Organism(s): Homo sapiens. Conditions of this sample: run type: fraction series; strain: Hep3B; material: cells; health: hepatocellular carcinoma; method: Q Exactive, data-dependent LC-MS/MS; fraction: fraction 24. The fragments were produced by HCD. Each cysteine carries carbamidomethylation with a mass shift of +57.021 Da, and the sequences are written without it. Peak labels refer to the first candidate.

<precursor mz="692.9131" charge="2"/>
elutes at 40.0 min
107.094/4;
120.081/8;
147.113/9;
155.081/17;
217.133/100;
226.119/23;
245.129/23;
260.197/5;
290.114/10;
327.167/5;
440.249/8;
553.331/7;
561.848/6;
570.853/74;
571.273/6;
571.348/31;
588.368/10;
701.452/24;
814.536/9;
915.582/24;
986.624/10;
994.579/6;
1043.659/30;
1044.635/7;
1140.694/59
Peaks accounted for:
147.113  y1 +K
260.197  y2 +L
588.368  y5 +SQL
701.452  y6 +I
814.536  y7 +I
915.582  y8 +T
986.624  y9 +A
1043.659  y10 +G
1140.694  y11 +P
570.853  y11++
245.129  b2 +PF
571.348  y5-NH3
561.848  y11-H2O++
217.133  a2
155.081  int(PG)
226.119  int(PGA)
327.167  int(PGAT)
440.249  int(PGATI)
553.331  int(PGATII)
120.081  imm(F)
Plausible peptides: {"PFPGATIISQLLK": "very high, 99%"}
Monoisotopic mass: 1383.8126 Da
Share of listed intensity explained: 94%
Cleavages seen: 9 of 12
Neutral mass: 1383.812 Da
Stretches of unproven order: P1-F2, S9-L11